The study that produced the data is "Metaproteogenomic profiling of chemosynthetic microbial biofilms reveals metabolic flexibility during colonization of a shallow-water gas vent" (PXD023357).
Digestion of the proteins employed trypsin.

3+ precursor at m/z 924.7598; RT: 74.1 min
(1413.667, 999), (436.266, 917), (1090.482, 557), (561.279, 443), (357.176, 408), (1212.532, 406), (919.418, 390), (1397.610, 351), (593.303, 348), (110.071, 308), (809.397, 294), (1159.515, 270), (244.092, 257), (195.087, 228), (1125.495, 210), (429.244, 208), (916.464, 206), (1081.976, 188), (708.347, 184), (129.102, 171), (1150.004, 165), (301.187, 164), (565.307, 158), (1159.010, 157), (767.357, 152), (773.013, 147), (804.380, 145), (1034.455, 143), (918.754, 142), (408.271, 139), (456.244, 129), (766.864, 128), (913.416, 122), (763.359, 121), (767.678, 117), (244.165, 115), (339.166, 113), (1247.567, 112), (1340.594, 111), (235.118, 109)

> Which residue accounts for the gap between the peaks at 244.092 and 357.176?
Delta = 113.084; match: leucine or isoleucine (L/I) (residue mass 113.084).

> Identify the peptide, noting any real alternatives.
  ENLVHPNDDVNKGQSSNDTFPTGMR, secure, 99%

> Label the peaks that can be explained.
561.279 y5
708.347 y6
809.397 y7
1125.495 y10
1212.532 y11
1340.594 y12
1397.610 y13
763.359 y14^2
1090.482 y20^2
1159.010 y21^2
244.092 b2
357.176 b3
456.244 b4
593.303 b5
919.418 b8
1034.455 b9
1247.567 b11
1081.976 y20-NH3^2
1150.004 y21-H2O^2
339.166 b3-H2O
565.307 a5
918.754 parent-H2O^3
235.118 int(HP)
110.071 imm. H
1159.515 y21^2 isotope